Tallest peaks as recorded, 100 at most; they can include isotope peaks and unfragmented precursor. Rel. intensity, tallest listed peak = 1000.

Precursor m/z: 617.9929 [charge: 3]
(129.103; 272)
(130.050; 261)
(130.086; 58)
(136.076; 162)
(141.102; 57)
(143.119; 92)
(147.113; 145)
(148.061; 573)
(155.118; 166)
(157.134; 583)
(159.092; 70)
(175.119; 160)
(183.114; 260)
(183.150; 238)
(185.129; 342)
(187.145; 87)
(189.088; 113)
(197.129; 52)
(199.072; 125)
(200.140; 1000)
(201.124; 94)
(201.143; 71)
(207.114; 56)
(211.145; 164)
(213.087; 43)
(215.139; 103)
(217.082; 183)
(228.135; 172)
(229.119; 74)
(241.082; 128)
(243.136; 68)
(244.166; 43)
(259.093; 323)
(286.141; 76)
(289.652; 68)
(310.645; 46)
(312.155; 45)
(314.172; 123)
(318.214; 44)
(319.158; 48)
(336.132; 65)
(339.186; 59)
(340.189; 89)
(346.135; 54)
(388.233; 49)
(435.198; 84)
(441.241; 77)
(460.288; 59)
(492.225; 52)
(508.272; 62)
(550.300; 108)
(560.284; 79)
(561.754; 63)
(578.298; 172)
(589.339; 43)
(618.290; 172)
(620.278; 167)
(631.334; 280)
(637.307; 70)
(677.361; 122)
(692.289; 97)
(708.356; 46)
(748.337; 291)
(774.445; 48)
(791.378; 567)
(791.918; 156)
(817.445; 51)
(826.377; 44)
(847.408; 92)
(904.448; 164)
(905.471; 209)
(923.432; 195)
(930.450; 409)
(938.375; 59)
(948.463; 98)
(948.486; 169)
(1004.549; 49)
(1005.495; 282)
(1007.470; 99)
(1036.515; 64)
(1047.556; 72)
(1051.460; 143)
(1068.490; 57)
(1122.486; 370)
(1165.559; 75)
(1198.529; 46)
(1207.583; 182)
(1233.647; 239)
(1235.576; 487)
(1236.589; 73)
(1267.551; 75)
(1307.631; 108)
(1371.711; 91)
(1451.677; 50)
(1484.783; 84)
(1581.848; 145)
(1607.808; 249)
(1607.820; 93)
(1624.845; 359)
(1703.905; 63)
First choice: NLPIETHVMDLEAAK(carb)K (75%)
Precursor neutral mass: 1850.957 Da
Ions assigned:
  129.103 y(1)-H2O
  130.086 y(1)-NH3
  147.113 y(1)
  200.140 a(2)
  201.143 a(2) M+1
  228.135 b(2)
  318.214 y(2)
  460.288 y(4)
  589.339 y(5)
  817.445 y(7)
  948.486 y(8)
  1047.556 y(9)
  1607.808 y(14)-NH3
  1624.845 y(14)

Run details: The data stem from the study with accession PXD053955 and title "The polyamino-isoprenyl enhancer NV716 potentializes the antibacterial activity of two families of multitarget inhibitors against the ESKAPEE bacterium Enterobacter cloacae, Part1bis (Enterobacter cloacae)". Sample source (organism): Enterobacter cloacae. Recorded for this sample: strain: ATCC 23355; material: cell lysate; extract: streptavidin enrichment of click-labelled proteins. The proteins underwent trypsin digestion. The mass spectrometer was Q Exactive Plus. Where isotope peaks gave a fragment's charge, it was converted to its singly charged m/z.